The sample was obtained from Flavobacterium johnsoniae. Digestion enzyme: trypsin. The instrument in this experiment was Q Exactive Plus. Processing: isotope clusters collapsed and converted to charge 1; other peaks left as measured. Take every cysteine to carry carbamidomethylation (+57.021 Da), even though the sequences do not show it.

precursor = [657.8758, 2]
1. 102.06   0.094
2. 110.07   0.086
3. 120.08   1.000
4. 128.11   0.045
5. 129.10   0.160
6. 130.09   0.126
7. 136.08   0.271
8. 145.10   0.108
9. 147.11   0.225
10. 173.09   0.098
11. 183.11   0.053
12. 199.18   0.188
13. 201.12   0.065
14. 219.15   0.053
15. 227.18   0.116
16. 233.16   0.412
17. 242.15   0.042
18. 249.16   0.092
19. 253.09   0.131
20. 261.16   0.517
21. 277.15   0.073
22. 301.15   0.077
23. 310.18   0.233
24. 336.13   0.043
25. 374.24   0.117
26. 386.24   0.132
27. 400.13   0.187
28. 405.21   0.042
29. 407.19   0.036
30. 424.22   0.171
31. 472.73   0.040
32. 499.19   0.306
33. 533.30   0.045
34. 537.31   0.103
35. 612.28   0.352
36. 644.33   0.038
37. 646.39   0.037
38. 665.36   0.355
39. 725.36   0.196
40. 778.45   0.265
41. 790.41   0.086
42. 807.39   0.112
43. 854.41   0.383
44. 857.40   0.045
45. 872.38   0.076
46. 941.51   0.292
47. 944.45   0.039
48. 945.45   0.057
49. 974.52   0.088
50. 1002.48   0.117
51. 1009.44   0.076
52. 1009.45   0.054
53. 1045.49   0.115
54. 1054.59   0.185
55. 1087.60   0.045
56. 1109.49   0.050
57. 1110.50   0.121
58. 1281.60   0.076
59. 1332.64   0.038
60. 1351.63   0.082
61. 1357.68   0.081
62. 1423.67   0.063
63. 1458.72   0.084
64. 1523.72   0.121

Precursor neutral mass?
By the relation M = (m/z − 1.00728) × 2, M is 1313.737 Da.

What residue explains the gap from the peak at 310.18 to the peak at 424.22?
The distance between the peaks is 114.04, which fits the residue mass of asparagine (N), 114.04.

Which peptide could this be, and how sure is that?
1. LFLYLGAINYK 99%

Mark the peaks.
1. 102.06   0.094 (?)
2. 110.07   0.086 (?)
3. 120.08   1.000 (immonium F)
4. 128.11   0.045 (?)
5. 129.10   0.160 (y1-H2O)
6. 130.09   0.126 (y1-NH3)
7. 136.08   0.271 (immonium Y)
8. 145.10   0.108 (?)
9. 147.11   0.225 (y1)
10. 173.09   0.098 (?)
11. 183.11   0.053 (?)
12. 199.18   0.188 (?)
13. 201.12   0.065 (?)
14. 219.15   0.053 (?)
15. 227.18   0.116 (?)
16. 233.16   0.412 (a2)
17. 242.15   0.042 (int LGA)
18. 249.16   0.092 (int LY-CO)
19. 253.09   0.131 (?)
20. 261.16   0.517 (b2)
21. 277.15   0.073 (int LY)
22. 301.15   0.077 (?)
23. 310.18   0.233 (y2)
24. 336.13   0.043 (?)
25. 374.24   0.117 (b3)
26. 386.24   0.132 (?)
27. 400.13   0.187 (?)
28. 405.21   0.042 (int YLGA)
29. 407.19   0.036 (y3-NH3)
30. 424.22   0.171 (y3)
31. 472.73   0.040 (?)
32. 499.19   0.306 (?)
33. 533.30   0.045 (?)
34. 537.31   0.103 (b4)
35. 612.28   0.352 (?)
36. 644.33   0.038 (?)
37. 646.39   0.037 (?)
38. 665.36   0.355 (y6)
39. 725.36   0.196 (?)
40. 778.45   0.265 (b7)
41. 790.41   0.086 (?)
42. 807.39   0.112 (?)
43. 854.41   0.383 (?)
44. 857.40   0.045 (?)
45. 872.38   0.076 (?)
46. 941.51   0.292 (y8)
47. 944.45   0.039 (?)
48. 945.45   0.057 (?)
49. 974.52   0.088 (?)
50. 1002.48   0.117 (?)
51. 1009.44   0.076 (?)
52. 1009.45   0.054 (?)
53. 1045.49   0.115 (?)
54. 1054.59   0.185 (y9)
55. 1087.60   0.045 (?)
56. 1109.49   0.050 (?)
57. 1110.50   0.121 (?)
58. 1281.60   0.076 (?)
59. 1332.64   0.038 (?)
60. 1351.63   0.082 (?)
61. 1357.68   0.081 (?)
62. 1423.67   0.063 (?)
63. 1458.72   0.084 (?)
64. 1523.72   0.121 (?)

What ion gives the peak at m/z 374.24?
Peak at m/z 374.24, assigned b3: the first 3 residues (LFL), charge 1+.

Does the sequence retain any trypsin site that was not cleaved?
None present.